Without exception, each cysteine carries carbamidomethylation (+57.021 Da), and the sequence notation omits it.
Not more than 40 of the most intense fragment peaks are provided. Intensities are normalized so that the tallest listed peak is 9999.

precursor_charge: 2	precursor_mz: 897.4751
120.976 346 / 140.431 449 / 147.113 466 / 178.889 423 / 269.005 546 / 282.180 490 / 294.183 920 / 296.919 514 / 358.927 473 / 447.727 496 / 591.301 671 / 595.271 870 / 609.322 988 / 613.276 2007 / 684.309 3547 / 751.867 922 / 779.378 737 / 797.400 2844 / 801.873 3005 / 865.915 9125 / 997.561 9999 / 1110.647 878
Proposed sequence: EFQHAALPPVLSDLEK, 90%
Error: -0.2 ppm
Explained intensity: 60%
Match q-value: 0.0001
From protein: Bifunctional lysine-specific demethylase and histidyl-hydroxylase (LOC113505739, A0A7E5WU31)
Precursor neutral mass: 1792.936 Da
Order not fixed by the main ion series: E1-A5, P9-L11, S12-E15
Annotated peaks: y(1) 147.113; internal PPV 294.183; b(8)²⁺ 447.727; y(5) 591.301; b(5)-H2O 595.271; internal PPVLSD 609.322; b(5) 613.276; b(6) 684.309; b(7)-H2O 779.378; b(7) 797.400; y(9) 997.561; y(10) 1110.647

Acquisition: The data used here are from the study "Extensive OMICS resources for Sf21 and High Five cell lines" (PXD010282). The study's record names Spodoptera frugiperda and Trichoplusia ni. Sample conditions: strain: High Five; material: cells; extract: tryptic peptides, high pH reversed-phase prefractionated; method: MaxQuant Andromeda peak list, HCD FTMS. The protease here was trypsin. Multiply charged fragments may be listed at their singly charged m/z, since the data were charge-deconvoluted.